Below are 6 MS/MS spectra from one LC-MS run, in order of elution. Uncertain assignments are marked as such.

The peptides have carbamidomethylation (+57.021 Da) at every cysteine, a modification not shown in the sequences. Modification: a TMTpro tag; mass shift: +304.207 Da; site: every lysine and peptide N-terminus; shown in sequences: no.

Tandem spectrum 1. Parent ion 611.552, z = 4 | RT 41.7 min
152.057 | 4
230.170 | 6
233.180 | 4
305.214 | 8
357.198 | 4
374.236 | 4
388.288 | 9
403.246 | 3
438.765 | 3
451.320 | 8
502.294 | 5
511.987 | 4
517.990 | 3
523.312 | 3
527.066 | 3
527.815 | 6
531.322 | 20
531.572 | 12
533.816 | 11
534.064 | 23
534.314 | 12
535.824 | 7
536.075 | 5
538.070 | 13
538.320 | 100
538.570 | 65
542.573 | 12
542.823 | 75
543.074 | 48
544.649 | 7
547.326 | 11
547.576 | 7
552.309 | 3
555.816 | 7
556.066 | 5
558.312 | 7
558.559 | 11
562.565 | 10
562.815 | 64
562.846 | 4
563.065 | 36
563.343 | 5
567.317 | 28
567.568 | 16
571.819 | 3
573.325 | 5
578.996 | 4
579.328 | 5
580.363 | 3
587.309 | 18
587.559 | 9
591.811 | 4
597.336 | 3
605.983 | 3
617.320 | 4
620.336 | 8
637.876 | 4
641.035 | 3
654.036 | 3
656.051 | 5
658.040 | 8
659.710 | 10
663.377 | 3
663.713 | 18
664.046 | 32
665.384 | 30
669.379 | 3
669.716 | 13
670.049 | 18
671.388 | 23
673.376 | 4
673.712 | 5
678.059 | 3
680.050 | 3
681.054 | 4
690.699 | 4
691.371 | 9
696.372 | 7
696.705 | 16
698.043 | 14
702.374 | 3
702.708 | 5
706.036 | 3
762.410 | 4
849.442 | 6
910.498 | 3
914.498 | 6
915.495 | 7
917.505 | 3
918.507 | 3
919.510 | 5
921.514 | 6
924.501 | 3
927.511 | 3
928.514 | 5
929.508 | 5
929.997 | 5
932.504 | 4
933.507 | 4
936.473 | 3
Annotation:
620.336	y6
691.371	y7
762.410	y8
849.442	y9
936.473	y10
305.214	whole tag
Peptide call: PELNRQS[Phospho]PNSSSAATSVASR
How sure: 0.35
Alternatives: PELNRQSPNS[Phospho]SSAATSVASR [0.10]
The doubt is over which residue is modified.

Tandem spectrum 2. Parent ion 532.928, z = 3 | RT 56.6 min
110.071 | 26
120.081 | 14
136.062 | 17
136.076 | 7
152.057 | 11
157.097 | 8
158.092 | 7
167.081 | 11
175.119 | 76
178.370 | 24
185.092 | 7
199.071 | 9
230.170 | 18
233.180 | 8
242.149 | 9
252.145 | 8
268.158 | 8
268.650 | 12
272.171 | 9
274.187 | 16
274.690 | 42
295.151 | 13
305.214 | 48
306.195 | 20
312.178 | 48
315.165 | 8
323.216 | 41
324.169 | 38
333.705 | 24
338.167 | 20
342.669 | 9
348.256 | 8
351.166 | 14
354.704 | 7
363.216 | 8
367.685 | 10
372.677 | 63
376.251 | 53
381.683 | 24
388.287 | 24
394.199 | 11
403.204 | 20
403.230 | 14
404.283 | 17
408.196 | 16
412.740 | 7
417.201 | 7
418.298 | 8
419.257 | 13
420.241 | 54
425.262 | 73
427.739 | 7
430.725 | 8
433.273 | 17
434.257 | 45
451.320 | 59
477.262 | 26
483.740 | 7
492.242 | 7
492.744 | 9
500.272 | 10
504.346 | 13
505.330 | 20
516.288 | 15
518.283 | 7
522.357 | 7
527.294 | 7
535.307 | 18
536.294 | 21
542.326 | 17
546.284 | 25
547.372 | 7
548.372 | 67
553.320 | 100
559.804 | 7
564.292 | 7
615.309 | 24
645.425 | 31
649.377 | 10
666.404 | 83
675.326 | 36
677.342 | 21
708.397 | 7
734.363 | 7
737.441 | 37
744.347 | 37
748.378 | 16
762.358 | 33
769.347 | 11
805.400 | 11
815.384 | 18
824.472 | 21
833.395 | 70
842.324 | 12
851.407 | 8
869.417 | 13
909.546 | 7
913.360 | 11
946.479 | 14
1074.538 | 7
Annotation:
175.119	y1
312.178	y2
425.262	y3
553.320	y4
666.404	y5
333.705	y5++
737.441	y6
824.472	y7
412.740	y7++
420.241	b1
477.262	b2
158.092	y1-NH3
295.151	y2-NH3
535.307	y4-H2O
536.294	y4-NH3
268.650	y4-NH3++
649.377	y5-NH3
546.284	b3-H3PO4
675.326	b4-H3PO4
762.358	b5-H3PO4
842.324	b5-H2O
833.395	b6-H3PO4
913.360	b6-H2O
946.479	b7-H3PO4
1074.538	b8-H3PO4
500.272	p-H3PO4+++
110.071	imm H
305.214	whole tag
Peptide call: N[Deamidated]GS[Phospho]ESALQIHR
How sure: 0.90
Intensity explained: 43%; Order not fixed by the main ion series: S3-E4

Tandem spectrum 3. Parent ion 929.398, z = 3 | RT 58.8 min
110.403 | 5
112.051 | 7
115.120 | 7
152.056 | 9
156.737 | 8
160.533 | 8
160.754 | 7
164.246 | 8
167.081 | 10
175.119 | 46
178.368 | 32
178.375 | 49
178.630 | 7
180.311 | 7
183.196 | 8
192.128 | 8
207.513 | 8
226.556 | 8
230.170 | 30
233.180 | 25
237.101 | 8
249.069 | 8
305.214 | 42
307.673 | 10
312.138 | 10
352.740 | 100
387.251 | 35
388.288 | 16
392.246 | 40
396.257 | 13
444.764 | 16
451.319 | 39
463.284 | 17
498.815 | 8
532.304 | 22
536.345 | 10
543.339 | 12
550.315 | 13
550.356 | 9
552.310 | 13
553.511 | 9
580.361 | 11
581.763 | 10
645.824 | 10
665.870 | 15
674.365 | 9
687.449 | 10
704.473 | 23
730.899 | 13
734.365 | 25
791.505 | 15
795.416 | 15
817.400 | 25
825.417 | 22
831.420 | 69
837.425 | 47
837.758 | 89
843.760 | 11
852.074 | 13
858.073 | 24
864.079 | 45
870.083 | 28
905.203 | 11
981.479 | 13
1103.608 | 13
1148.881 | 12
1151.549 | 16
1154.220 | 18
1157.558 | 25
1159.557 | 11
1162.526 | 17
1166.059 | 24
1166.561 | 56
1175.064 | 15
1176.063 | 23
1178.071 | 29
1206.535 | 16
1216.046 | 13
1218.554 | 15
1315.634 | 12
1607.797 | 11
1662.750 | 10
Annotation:
175.119	y1
704.473	y3
352.740	y3++
791.505	y4
396.257	y4++
1315.634	y8
392.246	b1
463.284	b2
550.315	b3
687.449	y3-NH3
387.251	y4-H2O++
444.764	y5-H2O++
1103.608	y7-H3PO4
552.310	y7-H3PO4++
665.870	y9-H3PO4++
532.304	b3-H2O
734.365	b5-H3PO4
305.214	whole tag
Peptide call: SASS[Phospho]DTS[Phospho]EELNS[Phospho]QDSPKR
How sure: 0.35
Alternatives: SASS[Phospho]DT[Phospho]SEELNS[Phospho]QDSPKR [0.20]; SASS[Phospho]DTS[Phospho]EELNSQDS[Phospho]PKR [0.15]; SASSDT[Phospho]S[Phospho]EELNS[Phospho]QDSPKR [0.10]
The doubt is over which residue is modified.

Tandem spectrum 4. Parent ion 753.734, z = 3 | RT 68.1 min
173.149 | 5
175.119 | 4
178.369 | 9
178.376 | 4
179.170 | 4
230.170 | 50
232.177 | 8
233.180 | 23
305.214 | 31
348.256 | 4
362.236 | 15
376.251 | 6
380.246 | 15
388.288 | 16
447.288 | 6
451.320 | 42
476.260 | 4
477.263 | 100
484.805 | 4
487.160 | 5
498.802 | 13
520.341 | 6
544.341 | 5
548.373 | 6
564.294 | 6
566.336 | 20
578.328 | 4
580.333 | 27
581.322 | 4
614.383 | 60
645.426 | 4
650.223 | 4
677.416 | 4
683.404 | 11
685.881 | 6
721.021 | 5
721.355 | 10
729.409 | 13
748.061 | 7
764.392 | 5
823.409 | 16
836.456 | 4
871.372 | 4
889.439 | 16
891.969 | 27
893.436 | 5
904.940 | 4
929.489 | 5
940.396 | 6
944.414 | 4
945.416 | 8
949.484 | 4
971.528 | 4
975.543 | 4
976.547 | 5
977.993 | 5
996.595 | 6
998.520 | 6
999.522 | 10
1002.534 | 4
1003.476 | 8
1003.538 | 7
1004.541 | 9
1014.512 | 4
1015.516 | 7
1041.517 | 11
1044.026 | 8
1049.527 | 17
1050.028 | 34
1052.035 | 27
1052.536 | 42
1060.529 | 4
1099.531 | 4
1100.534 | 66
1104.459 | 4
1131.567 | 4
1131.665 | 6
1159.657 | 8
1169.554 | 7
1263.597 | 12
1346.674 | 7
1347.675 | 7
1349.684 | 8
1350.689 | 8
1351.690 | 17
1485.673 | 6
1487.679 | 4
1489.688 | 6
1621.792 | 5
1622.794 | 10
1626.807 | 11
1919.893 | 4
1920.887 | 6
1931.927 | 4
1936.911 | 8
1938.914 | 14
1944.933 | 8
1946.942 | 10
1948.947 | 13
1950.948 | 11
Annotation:
451.320	y1
614.383	y2
729.409	y3
889.439	y4
1003.476	y5
1100.534	y6
1263.597	y7
891.969	y9++
949.484	y10++
362.236	b1
477.263	b2
564.294	b3
996.595	b4
498.802	b4++
1159.657	b5
580.333	b5++
685.881	b7++
823.409	b9++
904.940	b10++
1131.665	a5
748.061	p-NH3+++
487.160	int. PNCD
650.223	int. PNCDY
683.404	int. SKY
305.214	whole tag
Peptide call: GN[Deamidated]SKYPNCDYK
How sure: 0.99
Intensity explained: 44%; Order not fixed by the main ion series: none

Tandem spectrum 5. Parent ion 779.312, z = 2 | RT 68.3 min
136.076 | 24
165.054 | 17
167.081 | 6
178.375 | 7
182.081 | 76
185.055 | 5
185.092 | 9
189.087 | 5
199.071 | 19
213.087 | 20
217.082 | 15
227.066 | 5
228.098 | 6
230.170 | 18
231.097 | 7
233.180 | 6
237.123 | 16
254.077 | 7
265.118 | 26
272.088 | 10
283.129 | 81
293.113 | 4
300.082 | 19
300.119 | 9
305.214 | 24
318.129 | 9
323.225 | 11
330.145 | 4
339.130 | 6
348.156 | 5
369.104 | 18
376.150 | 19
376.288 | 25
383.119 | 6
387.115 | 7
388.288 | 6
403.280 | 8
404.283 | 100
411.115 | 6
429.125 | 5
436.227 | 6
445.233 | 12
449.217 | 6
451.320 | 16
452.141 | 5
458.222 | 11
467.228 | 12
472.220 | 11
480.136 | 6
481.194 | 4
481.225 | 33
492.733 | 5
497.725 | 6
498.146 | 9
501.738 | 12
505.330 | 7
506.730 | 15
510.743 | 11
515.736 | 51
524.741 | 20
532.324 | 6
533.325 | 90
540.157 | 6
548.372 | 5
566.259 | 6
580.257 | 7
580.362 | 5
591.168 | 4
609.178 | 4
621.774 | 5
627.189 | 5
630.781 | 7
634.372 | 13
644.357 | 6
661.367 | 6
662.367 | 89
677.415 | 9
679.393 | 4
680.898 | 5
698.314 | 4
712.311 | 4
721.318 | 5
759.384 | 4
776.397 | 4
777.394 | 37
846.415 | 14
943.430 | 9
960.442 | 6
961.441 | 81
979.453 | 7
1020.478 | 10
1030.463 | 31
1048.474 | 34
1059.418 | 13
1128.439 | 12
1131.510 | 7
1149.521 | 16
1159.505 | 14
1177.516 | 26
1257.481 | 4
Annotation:
182.081	y1
283.129	y2
404.283	b1
533.325	b2
662.367	b3
777.394	b4
1059.418	b6
265.118	y2-H2O
481.194	y4-H2O
644.357	b3-H2O
759.384	b4-H2O
846.415	b5-H3PO4
961.441	b6-H3PO4
1048.474	b7-H3PO4
1128.439	b7-H2O
1177.516	b8-H3PO4
1257.481	b8-H2O
376.288	a1
505.330	a2
634.372	a3
189.087	int. SE-CO
199.071	int. SE-H2O
213.087	int. ET-H2O
217.082	int. SE
231.097	int. ET
300.119	int. SET-H2O
318.129	int. SET
136.076	imm Y
305.214	whole tag
Peptide call: VEEDS[Phospho]DSETY
How sure: 0.99
Intensity explained: 56%; Order not fixed by the main ion series: S5-D6, S7-E8

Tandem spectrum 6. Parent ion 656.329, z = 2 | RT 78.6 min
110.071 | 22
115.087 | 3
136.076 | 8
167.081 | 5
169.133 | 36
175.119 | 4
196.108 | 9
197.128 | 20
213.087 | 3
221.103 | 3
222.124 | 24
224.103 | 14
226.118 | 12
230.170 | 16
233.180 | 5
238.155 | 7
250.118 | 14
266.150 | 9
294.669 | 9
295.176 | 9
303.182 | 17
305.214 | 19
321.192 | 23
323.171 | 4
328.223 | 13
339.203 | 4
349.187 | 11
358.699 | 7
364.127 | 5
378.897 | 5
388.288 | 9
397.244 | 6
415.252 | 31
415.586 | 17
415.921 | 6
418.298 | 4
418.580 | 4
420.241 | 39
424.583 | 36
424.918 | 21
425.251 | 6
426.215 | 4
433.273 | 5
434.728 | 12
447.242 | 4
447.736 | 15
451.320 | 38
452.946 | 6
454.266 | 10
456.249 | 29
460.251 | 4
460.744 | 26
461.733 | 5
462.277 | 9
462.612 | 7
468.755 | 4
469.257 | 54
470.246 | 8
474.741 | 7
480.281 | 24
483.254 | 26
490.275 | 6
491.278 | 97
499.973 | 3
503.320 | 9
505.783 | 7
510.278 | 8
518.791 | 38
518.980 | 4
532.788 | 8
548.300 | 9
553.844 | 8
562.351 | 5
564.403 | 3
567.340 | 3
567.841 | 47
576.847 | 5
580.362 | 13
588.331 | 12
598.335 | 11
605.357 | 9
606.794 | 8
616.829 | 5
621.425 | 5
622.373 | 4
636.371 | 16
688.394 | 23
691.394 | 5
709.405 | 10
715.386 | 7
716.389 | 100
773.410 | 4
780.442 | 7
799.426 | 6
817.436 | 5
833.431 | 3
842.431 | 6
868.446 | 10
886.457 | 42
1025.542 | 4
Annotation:
328.223	y3
420.241	b1
491.278	b2
588.331	b3
716.389	b4
817.436	b5
397.244	y4-H3PO4
799.426	b5-H2O
886.457	b6-H3PO4
688.394	a4
364.127	int. S[Phospho]PV
305.214	whole tag
Peptide call: DAPQTS[Phospho]PVL
How sure: 0.99
Intensity explained: 26%; Order not fixed by the main ion series: P7-L9

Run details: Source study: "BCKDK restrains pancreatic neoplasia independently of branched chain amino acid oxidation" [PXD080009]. Taxonomy: Mus musculus. Mouse pancreas tissue from a KRAS G12D PanIN model was analysed to study the role of BCKDK and BCKDH complex loss in pancreatic neoplasia. Phosphopeptides were enriched and quantified with TMT 16-plex labelling. Sample details: material: pancreas tissue; extract: phosphopeptide enrichment (Fe-NTA). The protease used was trypsin. Setup: Orbitrap Fusion Lumos, HCD.